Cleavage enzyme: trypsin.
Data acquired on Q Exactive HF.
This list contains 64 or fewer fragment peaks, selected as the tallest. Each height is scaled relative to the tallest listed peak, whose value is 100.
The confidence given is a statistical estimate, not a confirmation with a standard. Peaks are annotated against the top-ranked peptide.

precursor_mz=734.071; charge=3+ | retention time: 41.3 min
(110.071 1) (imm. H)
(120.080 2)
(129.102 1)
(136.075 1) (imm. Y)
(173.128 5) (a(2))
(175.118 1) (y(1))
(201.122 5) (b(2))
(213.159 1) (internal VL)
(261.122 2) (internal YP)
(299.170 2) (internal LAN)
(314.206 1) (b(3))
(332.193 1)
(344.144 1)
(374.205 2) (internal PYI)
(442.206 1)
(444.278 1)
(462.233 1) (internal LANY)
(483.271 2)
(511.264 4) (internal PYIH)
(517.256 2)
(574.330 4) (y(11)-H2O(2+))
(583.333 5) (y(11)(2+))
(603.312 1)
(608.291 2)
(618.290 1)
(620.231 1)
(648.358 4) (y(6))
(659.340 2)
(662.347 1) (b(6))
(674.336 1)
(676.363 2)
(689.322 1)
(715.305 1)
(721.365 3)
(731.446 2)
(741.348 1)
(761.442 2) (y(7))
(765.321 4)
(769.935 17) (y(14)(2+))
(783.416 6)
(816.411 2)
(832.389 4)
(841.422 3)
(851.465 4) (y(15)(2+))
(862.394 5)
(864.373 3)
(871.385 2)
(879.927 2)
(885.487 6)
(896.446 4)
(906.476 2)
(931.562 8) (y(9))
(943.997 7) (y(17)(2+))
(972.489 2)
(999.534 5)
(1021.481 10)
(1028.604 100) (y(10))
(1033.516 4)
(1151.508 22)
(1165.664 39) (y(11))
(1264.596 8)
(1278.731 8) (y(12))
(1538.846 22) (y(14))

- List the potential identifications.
  TVLANYPYIHPAVITSIATR
Est. probability: 99%
Alternative assignments: none close

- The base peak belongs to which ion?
  The peak at m/z 1028.604 is the ion y(10), which here means the last 10 residues (PAVITSIATR), charge 1+.

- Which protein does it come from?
  Exoribonuclease Xrn1 D2/D3 domain-containing protein (PPAR00522_LOCUS7826, A0A7S0UTZ0, Polytomella parva), residues 77 to 96.